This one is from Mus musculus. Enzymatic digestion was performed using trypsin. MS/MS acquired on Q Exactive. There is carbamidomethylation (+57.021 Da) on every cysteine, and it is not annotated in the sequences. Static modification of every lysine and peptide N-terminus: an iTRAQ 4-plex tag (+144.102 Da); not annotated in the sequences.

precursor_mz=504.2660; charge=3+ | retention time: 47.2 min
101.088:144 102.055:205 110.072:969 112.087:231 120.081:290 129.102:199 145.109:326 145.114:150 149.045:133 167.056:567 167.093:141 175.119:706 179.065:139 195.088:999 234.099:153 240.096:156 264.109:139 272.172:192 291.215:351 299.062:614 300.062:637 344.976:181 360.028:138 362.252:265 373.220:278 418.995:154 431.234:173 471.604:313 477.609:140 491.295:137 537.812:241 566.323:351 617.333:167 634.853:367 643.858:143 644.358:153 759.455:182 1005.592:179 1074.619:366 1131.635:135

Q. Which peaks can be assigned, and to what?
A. 175.119 [y1], 373.220 [y3], 759.455 [y5], 1005.592 [y7], 1074.619 [y8-H3PO4], 537.812 [y8-H3PO4^2], 1131.635 [y9-H3PO4], 566.323 [y9-H3PO4^2], 471.604 [precursor-H3PO4^3], 110.072 [H immonium], 112.087 [R-NH3 immonium], 120.081 [F immonium], 145.109 [intact tag]

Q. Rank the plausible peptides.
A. HGS[Phospho]FVNKPTR
Estimated confidence: 99%

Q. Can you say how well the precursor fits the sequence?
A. The theoretical m/z is 504.2638, which gives an error of +4.3 ppm.

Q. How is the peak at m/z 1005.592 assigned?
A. The identity of the m/z 1005.592 peak is y7: the last 7 residues (FVNKPTR), charge 1+.

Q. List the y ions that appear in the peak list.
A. y1, y3, y5 and y7.